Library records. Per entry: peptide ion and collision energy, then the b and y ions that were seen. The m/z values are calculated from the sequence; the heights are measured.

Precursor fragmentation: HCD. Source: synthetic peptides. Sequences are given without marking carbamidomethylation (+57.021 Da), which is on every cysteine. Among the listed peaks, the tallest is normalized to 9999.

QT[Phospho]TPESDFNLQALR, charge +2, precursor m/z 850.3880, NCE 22
m/z 175.1190, abundance 2900, id y1;
m/z 288.2030, abundance 1300, id y2;
m/z 310.0799, abundance 2099, id b2;
m/z 359.2401, abundance 4199, id y3;
m/z 411.1275, abundance 3100, id b3;
m/z 487.2987, abundance 3701, id y4;
m/z 600.3828, abundance 1400, id y5;
m/z 637.2229, abundance 600, id b5;
m/z 645.3279, abundance 9999, id y11++;
m/z 695.8517, abundance 1800, id y12++;
m/z 714.4257, abundance 2199, id y6;
m/z 839.2819, abundance 700, id b7;
m/z 861.4941, abundance 3100, id y7;
m/z 976.5211, abundance 2300, id y8;
m/z 1063.5531, abundance 3601, id y9;
m/z 1289.6484, abundance 8500, id y11;
m/z 1390.6962, abundance 1300, id y12

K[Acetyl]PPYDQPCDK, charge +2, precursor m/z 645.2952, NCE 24
m/z 147.1128, abundance 300, id y1;
m/z 262.1397, abundance 300, id y2;
m/z 268.1656, abundance 2800, id b2;
m/z 365.2183, abundance 300, id b3;
m/z 422.1704, abundance 100, id y3;
m/z 511.7160, abundance 4299, id y8++;
m/z 519.2231, abundance 1500, id y4;
m/z 528.2817, abundance 400, id b4;
m/z 560.2424, abundance 9999, id y9++;
m/z 643.3086, abundance 1200, id b5;
m/z 647.2817, abundance 1100, id y5;
m/z 762.3087, abundance 800, id y6;
m/z 771.3672, abundance 800, id b6;
m/z 925.3720, abundance 500, id y7;
m/z 1022.4247, abundance 8300, id y8;
m/z 1028.4506, abundance 200, id b8;
m/z 1119.4775, abundance 1600, id y9;
m/z 1143.4775, abundance 300, id b9

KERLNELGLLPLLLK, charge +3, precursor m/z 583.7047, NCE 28
m/z 147.1128, abundance 1300, id y1;
m/z 260.1969, abundance 1200, id y2;
m/z 292.2125, abundance 1000, id y5++;
m/z 348.7545, abundance 500, id y6++;
m/z 373.2809, abundance 600, id y3;
m/z 385.7114, abundance 2099, id b6++;
m/z 405.2966, abundance 100, id y7++;
m/z 442.2534, abundance 5898, id b7++;
m/z 470.7642, abundance 2199, id b8++;
m/z 486.3650, abundance 200, id y4;
m/z 490.3493, abundance 200, id y9++;
m/z 527.3062, abundance 4899, id b9++;
m/z 583.4178, abundance 9999, id y5;
m/z 583.8482, abundance 4199, id b10++;
m/z 632.3746, abundance 600, id b11++;
m/z 641.3729, abundance 300, id b5;
m/z 688.9166, abundance 2099, id b12++;
m/z 696.5018, abundance 2900, id y6;
m/z 745.4587, abundance 1500, id b13++;
m/z 746.4847, abundance 500, id y13++;
m/z 770.4155, abundance 1100, id b6;
m/z 802.0007, abundance 700, id b14++;
m/z 809.5859, abundance 1000, id y7;
m/z 811.0060, abundance 1200, id y14++;
m/z 866.6074, abundance 5400, id y8;
m/z 883.4996, abundance 500, id b7;
m/z 940.5211, abundance 600, id b8;
m/z 979.6914, abundance 600, id y9;
m/z 1053.6051, abundance 900, id b9;
m/z 1166.6892, abundance 500, id b10

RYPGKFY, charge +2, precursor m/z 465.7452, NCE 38
m/z 182.0812, abundance 3100, id y1;
m/z 320.1717, abundance 3601, id b2;
m/z 329.1496, abundance 1899, id y2;
m/z 375.2083, abundance 2400, id b6++;
m/z 474.2459, abundance 9301, id b4;
m/z 602.3409, abundance 9999, id b5

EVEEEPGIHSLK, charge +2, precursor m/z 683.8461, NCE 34
m/z 147.1128, abundance 1200, id y1;
m/z 229.1183, abundance 2199, id b2;
m/z 260.1969, abundance 300, id y2;
m/z 347.2289, abundance 1300, id y3;
m/z 358.1609, abundance 300, id b3;
m/z 376.2267, abundance 1200, id y7++;
m/z 484.2878, abundance 2700, id y4;
m/z 487.2035, abundance 300, id b4;
m/z 569.7906, abundance 200, id y10++;
m/z 654.3933, abundance 600, id y6;
m/z 751.4461, abundance 9999, id y7;
m/z 880.4887, abundance 1000, id y8;
m/z 1009.5313, abundance 1500, id y9;
m/z 1138.5739, abundance 2400, id y10

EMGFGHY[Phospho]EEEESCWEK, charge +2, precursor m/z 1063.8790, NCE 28
m/z 147.1128, abundance 3798, id y1;
m/z 276.1554, abundance 2500, id y2;
m/z 462.2347, abundance 1800, id y3;
m/z 622.2654, abundance 2500, id y4;
m/z 709.2974, abundance 3999, id y5;
m/z 803.2818, abundance 6601, id y11++;
m/z 831.7925, abundance 7900, id y12++;
m/z 838.3400, abundance 1999, id y6;
m/z 905.3267, abundance 2400, id y13++;
m/z 933.8375, abundance 9999, id y14++;
m/z 967.3826, abundance 1999, id y7;
m/z 999.3577, abundance 1500, id y15++;
m/z 1225.4678, abundance 2199, id y9;
m/z 1289.4181, abundance 1600, id b10;
m/z 1418.4607, abundance 1600, id b11;
m/z 1468.4974, abundance 6401, id y10

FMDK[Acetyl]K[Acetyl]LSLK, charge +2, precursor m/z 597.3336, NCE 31
m/z 147.1128, abundance 1700, id y1;
m/z 260.1969, abundance 1100, id y2;
m/z 279.1162, abundance 1200, id b2;
m/z 347.2289, abundance 2500, id y3;
m/z 394.1431, abundance 500, id b3;
m/z 400.7657, abundance 300, id y6++;
m/z 458.2791, abundance 700, id y7++;
m/z 460.3130, abundance 1600, id y4;
m/z 523.7994, abundance 1600, id y8++;
m/z 564.2487, abundance 300, id b4;
m/z 630.4185, abundance 2300, id y5;
m/z 734.3542, abundance 600, id b5;
m/z 800.5240, abundance 1899, id y6;
m/z 847.4382, abundance 300, id b6;
m/z 915.5510, abundance 9999, id y7;
m/z 934.4703, abundance 200, id b7;
m/z 1046.5914, abundance 2199, id y8

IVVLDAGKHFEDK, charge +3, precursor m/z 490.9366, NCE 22
m/z 213.1598, abundance 1800, id b2;
m/z 262.1397, abundance 200, id y2;
m/z 312.2282, abundance 200, id b3;
m/z 466.2352, abundance 400, id y8++;
m/z 523.7487, abundance 500, id y9++;
m/z 580.2908, abundance 1400, id y10++;
m/z 629.8250, abundance 9999, id y11++;
m/z 675.3097, abundance 100, id y5;
m/z 679.3591, abundance 2099, id y12++;
m/z 1046.4901, abundance 200, id y9

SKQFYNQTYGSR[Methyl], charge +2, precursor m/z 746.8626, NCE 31
m/z 189.1346, abundance 1000, id y1;
m/z 216.1343, abundance 5297, id b2;
m/z 276.1666, abundance 300, id y2;
m/z 333.1881, abundance 1500, id y3;
m/z 344.1928, abundance 4099, id b3;
m/z 491.2613, abundance 1300, id b4;
m/z 496.2514, abundance 1600, id y4;
m/z 597.2991, abundance 2700, id y5;
m/z 639.2991, abundance 700, id y10++;
m/z 654.3246, abundance 900, id b5;
m/z 703.3466, abundance 1300, id y11++;
m/z 725.3577, abundance 2500, id y6;
m/z 768.3675, abundance 200, id b6;
m/z 839.4006, abundance 5800, id y7;
m/z 1002.4639, abundance 8598, id y8;
m/z 1149.5323, abundance 9999, id y9;
m/z 1277.5909, abundance 5898, id y10

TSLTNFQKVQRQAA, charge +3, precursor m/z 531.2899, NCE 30
m/z 161.0921, abundance 4599, id y2;
m/z 189.0870, abundance 3701, id b2;
m/z 289.1506, abundance 300, id y3;
m/z 302.1711, abundance 300, id b3;
m/z 400.7405, abundance 800, id y7++;
m/z 403.2187, abundance 400, id b4;
m/z 445.2518, abundance 1400, id y4;
m/z 464.7698, abundance 700, id y8++;
m/z 538.3040, abundance 2800, id y9++;
m/z 573.3104, abundance 3000, id y5;
m/z 574.3090, abundance 700, id b10++;
m/z 595.3254, abundance 6401, id y10++;
m/z 645.8493, abundance 9398, id y11++;
m/z 652.3595, abundance 1000, id b11++;
m/z 672.3787, abundance 3100, id y6;
m/z 702.3913, abundance 9999, id y12++;
m/z 745.9073, abundance 6699, id y13++;
m/z 751.9073, abundance 300, id b13++;
m/z 800.4737, abundance 2099, id y7;
m/z 928.5323, abundance 1200, id y8;
m/z 1075.6007, abundance 400, id y9;
m/z 1189.6437, abundance 200, id y10

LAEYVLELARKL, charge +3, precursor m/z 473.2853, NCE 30
m/z 132.1019, abundance 1999, id y1;
m/z 185.1284, abundance 6201, id b2;
m/z 260.1969, abundance 500, id y2;
m/z 300.7132, abundance 1000, id y5++;
m/z 314.1711, abundance 1000, id b3;
m/z 365.2345, abundance 700, id y6++;
m/z 416.2980, abundance 1000, id y3;
m/z 421.7766, abundance 2800, id y7++;
m/z 471.3108, abundance 2800, id y8++;
m/z 477.2344, abundance 800, id b4;
m/z 487.3351, abundance 4199, id y4;
m/z 552.8424, abundance 4299, id y9++;
m/z 576.3028, abundance 900, id b5;
m/z 600.4191, abundance 5297, id y5;
m/z 617.3637, abundance 7797, id y10++;
m/z 643.8770, abundance 500, id b11++;
m/z 652.8823, abundance 9701, id y11++;
m/z 729.4617, abundance 8398, id y6;
m/z 842.5458, abundance 9999, id y7;
m/z 941.6143, abundance 3200, id y8;
m/z 1104.6776, abundance 700, id y9